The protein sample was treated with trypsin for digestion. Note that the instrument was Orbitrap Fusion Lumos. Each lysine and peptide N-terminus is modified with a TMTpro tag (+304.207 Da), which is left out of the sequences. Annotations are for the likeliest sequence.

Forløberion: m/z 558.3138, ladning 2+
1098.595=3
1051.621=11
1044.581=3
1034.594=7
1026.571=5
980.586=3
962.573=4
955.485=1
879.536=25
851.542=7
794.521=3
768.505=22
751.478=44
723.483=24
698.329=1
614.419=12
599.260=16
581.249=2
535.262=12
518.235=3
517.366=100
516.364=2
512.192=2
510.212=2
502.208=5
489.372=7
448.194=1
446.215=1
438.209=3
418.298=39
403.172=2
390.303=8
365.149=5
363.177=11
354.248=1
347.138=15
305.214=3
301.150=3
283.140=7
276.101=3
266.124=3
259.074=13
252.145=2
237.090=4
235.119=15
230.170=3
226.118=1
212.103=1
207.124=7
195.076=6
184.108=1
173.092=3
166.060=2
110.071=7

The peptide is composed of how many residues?
7 residues.

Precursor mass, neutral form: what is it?
It is 1114.613 Da, since (m/z − 1.00728) × 2 gives that value.

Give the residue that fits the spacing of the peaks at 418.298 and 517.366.
The residue mass of valine (V) is 99.068, which matches the gap of 99.068.

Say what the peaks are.
237.090  y2 +M(ox)A
365.149  y3 +Q
502.208  y4 +H
599.260  y5 +P
698.329  y6 +V
418.298  b1 +L
517.366  b2 +V
614.419  b3 +P
751.478  b4 +H
879.536  b5 +Q
1026.571  b6 +M(ox)
173.092  y2-CH4SO
301.150  y3-CH4SO
347.138  y3-H2O
438.209  y4-CH4SO
535.262  y5-CH4SO
962.573  b6-CH4SO
390.303  a1
489.372  a2
723.483  a4
851.542  a5
207.124  PH-CO internal
235.119  PH internal
266.124  HQ internal
276.101  QM(ox) internal
363.177  PHQ internal
510.212  PHQM(ox) internal
110.071  immonium H
305.214  cleaved tag

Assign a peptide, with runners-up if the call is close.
{"LVPHQM(ox)A": 0.99}